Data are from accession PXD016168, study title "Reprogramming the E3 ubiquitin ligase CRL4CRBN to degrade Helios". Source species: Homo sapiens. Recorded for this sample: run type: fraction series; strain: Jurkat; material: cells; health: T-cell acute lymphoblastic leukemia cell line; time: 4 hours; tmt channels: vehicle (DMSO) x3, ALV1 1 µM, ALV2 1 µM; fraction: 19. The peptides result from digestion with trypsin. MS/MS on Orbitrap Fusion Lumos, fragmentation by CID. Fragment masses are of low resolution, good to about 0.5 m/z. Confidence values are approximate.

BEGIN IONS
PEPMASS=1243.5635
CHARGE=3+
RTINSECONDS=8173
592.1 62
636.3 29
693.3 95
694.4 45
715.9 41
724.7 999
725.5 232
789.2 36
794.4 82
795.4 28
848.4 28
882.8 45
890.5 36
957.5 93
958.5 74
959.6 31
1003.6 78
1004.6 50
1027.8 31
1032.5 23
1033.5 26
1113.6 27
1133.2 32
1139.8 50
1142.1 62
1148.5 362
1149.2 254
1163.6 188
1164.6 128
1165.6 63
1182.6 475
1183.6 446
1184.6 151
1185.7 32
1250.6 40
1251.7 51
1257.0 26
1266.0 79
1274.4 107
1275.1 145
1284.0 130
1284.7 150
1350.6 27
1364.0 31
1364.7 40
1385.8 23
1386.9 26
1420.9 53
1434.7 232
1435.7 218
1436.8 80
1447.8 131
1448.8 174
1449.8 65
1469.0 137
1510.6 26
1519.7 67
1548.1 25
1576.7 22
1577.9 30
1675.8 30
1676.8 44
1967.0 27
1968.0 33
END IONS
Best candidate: [TMT6plex]-QASTGSELC[Carbamidomethyl]SPSPGSGSFGEEPPAPQYTGPFC[Carbamidomethyl]GR
Probability: 0.90
Not ruled out: none
Mods: a TMT 6/10/11-plex tag on the N-terminus, carbamidomethylation on C9 and carbamidomethylation on C32; Monoisotopic mass: 3727.6722 Da; Intensity explained: 62%; Protein's organism: Homo sapiens; Precursor neutral mass: 3727.669 Da
Marked peaks: 636.3 [y5] | 693.3 [y6] | 694.4 [y6 iso1] | 724.7 [y13++] | 794.4 [y7] | 795.4 [y7 iso1] | 890.5 [b7] | 957.5 [y8] | 1003.6 [b8] | 1004.6 [b8 iso1] | 1148.5 [y22++] | 1163.6 [b9] | 1164.6 [b9 iso1] | 1182.6 [y10] | 1183.6 [y10 iso1] | 1250.6 [b10] | 1274.4 [b24++] | 1284.0 [y25++] | 1350.6 [y12] | 1386.9 [b26++] | 1434.7 [b12] | 1435.7 [b12 iso1] | 1447.8 [y13] | 1576.7 [y14] | 1675.8 [b15] | 1967.0 [b18] | 1968.0 [b18 iso1]